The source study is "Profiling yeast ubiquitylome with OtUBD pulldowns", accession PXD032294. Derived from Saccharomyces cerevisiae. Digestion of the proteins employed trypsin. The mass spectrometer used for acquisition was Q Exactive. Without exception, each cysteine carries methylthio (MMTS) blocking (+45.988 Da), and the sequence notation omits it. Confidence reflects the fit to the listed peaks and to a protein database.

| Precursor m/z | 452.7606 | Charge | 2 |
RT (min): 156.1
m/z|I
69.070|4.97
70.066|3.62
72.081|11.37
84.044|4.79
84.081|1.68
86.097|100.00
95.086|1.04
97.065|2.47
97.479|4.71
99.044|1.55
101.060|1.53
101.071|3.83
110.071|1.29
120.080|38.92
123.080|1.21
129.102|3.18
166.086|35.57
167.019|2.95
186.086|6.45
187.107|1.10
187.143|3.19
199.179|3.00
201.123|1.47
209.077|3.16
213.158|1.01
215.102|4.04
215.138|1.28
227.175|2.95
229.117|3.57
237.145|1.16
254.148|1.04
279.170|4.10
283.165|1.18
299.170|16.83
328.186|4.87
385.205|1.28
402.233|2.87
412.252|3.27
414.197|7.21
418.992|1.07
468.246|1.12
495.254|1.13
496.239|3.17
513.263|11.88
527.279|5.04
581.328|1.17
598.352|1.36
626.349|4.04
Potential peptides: {"VDIGQIIF": "very strong, 99%"}
Modified residues: none; Elemental formula: C43H69N9O12; Calculated mass: 903.5066 Da; Error: +0.1 ppm; Matched intensity: 84%; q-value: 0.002; Source protein: Large ribosomal subunit protein uL16 (RPL10, P41805); Taxon: Saccharomyces cerevisiae; Termini: one end was not made by the enzyme; Stretches of unproven order: V1-D2
Assignments: 166.086 (y1), 279.170 (y2), 215.102 (b2), 328.186 (b3), 385.205 (b4), 513.263 (b5), 626.349 (b6), 495.254 (b5-18), 496.239 (b5-17), 187.107 (a2), 598.352 (a6), 186.086 (int GQ), 199.179 (int II-28), 201.123 (int DI-28), 227.175 (int II), 229.117 (int DI), 299.170 (int IGQ), 412.252 (int IGQI), 414.197 (int DIGQ), 72.081 (imm. V), 84.044 (imm. Q-17), 86.097 (imm. L/I), 101.071 (imm. Q), 120.080 (imm. F)